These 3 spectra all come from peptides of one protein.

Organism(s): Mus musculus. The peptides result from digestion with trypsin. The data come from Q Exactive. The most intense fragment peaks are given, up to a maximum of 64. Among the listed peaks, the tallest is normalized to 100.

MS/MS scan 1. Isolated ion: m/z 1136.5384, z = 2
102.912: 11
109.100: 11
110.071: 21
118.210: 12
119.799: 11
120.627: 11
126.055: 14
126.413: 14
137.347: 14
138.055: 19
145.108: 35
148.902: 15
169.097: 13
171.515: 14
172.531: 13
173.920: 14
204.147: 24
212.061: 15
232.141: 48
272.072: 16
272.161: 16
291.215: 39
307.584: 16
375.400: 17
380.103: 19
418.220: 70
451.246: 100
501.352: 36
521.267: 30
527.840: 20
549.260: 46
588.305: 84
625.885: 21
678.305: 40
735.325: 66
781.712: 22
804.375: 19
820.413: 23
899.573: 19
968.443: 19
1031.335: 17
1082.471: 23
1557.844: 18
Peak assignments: [(291.215, "y(1) +K[iTRAQ4plex]"), (451.246, "y(2) +C[Carbamidomethyl]"), (588.305, "y(3) +H"), (804.375, "y(5) +SE"), (1082.471, "y(7) +DY"), (232.141, "b(1) +[iTRAQ4plex]-S"), (418.220, "b(2) +W"), (549.260, "b(3) +M"), (678.305, "b(4) +E"), (735.325, "b(5) +G"), (204.147, "a(1)"), (521.267, "a(3)"), (272.161, "internal GLT"), (110.071, "H immonium"), (145.108, "tag ion")]
Ranked matches:
#1 [iTRAQ4plex]-SWMEGLTLQDYSEHC[Carbamidomethyl]K[iTRAQ4plex], 99%

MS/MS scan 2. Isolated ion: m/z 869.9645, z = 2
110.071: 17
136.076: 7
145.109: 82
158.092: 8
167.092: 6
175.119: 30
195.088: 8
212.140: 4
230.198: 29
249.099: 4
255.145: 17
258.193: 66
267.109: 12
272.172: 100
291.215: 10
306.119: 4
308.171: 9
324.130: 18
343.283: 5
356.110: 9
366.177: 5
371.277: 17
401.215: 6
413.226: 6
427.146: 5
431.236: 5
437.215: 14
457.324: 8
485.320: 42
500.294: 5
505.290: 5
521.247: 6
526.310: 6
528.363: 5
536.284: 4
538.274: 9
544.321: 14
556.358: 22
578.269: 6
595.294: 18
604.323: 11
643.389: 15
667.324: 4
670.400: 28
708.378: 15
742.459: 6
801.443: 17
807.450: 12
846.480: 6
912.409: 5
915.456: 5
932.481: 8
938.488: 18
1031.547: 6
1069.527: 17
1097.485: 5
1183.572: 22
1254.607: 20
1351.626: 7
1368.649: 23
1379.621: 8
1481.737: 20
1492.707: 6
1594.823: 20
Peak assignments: [(175.119, "y(1) +R"), (272.172, "y(2) +P"), (401.215, "y(3) +E"), (538.274, "y(4) +H"), (595.294, "y(5) +G"), (708.378, "y(6) +L"), (807.450, "y(7) +V"), (938.488, "y(8) +M"), (1069.527, "y(9) +M"), (1183.572, "y(10) +N"), (1254.607, "y(11) +A"), (1368.649, "y(12) +N"), (1481.737, "y(13) +I"), (258.193, "b(1) +[iTRAQ4plex]-L"), (371.277, "b(2) +I"), (485.320, "b(3) +N"), (556.358, "b(4) +A"), (670.400, "b(5) +N"), (801.443, "b(6) +M"), (932.481, "b(7) +M"), (1031.547, "b(8) +V"), (158.092, "y(1)-NH3"), (255.145, "y(2)-NH3"), (521.247, "y(4)-NH3"), (578.269, "y(5)-NH3"), (1351.626, "y(12)-NH3"), (915.456, "b(7)-NH3"), (230.198, "a(1)"), (343.283, "a(2)"), (457.324, "a(3)"), (528.363, "a(4)"), (167.092, "internal GH-CO"), (195.088, "internal GH"), (249.099, "internal HE-H2O"), (267.109, "internal HE"), (306.119, "internal GHE-H2O"), (308.171, "internal LGH"), (324.130, "internal GHE"), (437.215, "internal LGHE"), (110.071, "H immonium"), (145.109, "tag ion")]
Ranked matches:
#1 [iTRAQ4plex]-LINANMMVLGHEPR, 99%

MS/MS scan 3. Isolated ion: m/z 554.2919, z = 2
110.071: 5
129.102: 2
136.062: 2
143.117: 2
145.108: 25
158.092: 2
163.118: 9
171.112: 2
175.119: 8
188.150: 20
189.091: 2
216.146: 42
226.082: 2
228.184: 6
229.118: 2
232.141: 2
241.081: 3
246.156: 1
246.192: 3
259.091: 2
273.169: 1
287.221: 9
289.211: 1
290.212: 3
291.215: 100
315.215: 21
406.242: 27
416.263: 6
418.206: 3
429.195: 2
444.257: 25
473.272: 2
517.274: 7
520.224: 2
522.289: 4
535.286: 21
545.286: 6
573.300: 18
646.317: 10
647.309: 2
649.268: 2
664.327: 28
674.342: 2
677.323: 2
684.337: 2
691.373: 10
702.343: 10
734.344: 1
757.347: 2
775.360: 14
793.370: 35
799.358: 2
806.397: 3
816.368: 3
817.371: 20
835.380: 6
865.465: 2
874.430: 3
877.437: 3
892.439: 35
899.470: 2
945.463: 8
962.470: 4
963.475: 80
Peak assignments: [(291.215, "y(1) +K[iTRAQ4plex]"), (406.242, "y(2) +D"), (535.286, "y(3) +E"), (664.327, "y(4) +E"), (793.370, "y(5) +E"), (892.439, "y(6) +V"), (216.146, "b(1) +[iTRAQ4plex]-A"), (315.215, "b(2) +V"), (444.257, "b(3) +E"), (573.300, "b(4) +E"), (702.343, "b(5) +E"), (817.371, "b(6) +D"), (517.274, "y(3)-H2O"), (646.317, "y(4)-H2O"), (775.360, "y(5)-H2O"), (874.430, "y(6)-H2O"), (684.337, "b(5)-H2O"), (799.358, "b(6)-H2O"), (188.150, "a(1)"), (287.221, "a(2)"), (416.263, "a(3)"), (545.286, "precursor-H2O++"), (229.118, "internal VE"), (241.081, "internal EE-H2O"), (259.091, "internal EE"), (145.108, "tag ion")]
Ranked matches:
#1 [iTRAQ4plex]-AVEEEDK[iTRAQ4plex], 99%

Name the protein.
26S proteasome non-ATPase regulatory subunit 14 (Psmd14, O35593).

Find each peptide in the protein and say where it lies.
LINANMMVLGHEPR (162-175), SWMEGLTLQDYSEHCK (224-239), AVEEEDK (258-264).

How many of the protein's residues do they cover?
37 of the 310 residues, or 12%.